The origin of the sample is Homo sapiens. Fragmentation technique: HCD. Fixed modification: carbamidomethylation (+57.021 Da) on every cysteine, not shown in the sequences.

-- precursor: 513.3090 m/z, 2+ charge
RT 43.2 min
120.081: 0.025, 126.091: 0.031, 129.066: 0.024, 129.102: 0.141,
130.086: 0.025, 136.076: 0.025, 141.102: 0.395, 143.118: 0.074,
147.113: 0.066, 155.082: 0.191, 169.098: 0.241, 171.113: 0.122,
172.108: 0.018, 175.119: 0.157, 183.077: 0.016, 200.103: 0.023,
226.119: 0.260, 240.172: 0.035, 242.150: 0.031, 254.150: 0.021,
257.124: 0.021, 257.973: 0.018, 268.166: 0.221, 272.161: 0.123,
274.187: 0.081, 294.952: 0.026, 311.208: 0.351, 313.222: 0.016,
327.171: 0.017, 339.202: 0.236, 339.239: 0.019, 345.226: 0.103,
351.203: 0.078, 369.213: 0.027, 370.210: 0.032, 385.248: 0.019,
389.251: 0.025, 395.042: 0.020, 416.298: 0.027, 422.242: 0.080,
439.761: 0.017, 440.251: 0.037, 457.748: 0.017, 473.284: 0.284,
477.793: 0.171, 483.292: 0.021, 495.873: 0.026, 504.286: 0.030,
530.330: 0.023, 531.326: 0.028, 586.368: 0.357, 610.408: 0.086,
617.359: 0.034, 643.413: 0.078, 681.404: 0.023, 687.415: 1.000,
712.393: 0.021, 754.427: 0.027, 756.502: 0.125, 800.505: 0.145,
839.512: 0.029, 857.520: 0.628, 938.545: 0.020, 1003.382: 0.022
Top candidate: APGLTIQAVR (99%)
Elemental formula: C45H80N14O13 | Calculated monoisotopic mass: 1024.6029 Da | Protein: Erlin-1 (ERLIN1, O75477) | Location: 162-171 | Organism: Homo sapiens | Measured neutral mass: 1024.603 Da | Residues the ladder does not order: none
Annotation: 141.102 (a2), 143.118 (internal-GL-28), 155.082 (internal-PG), 169.098 (b2), 171.113 (internal-GL), 172.108 (internal-QA-28), 175.119 (y1), 200.103 (internal-QA), 226.119 (b3), 242.150 (internal-IQ), 254.150 (internal-GLT-18), 268.166 (internal-PGL), 272.161 (internal-GLT), 274.187 (y2), 311.208 (a4), 339.202 (b4), 345.226 (y3), 369.213 (internal-PGLT), 385.248 (internal-GLTI), 422.242 (b5-18), 440.251 (b5), 473.284 (y4), 477.793 (y9^2), 586.368 (y5), 687.415 (y6), 800.505 (y7), 839.512 (y8-18), 857.520 (y8)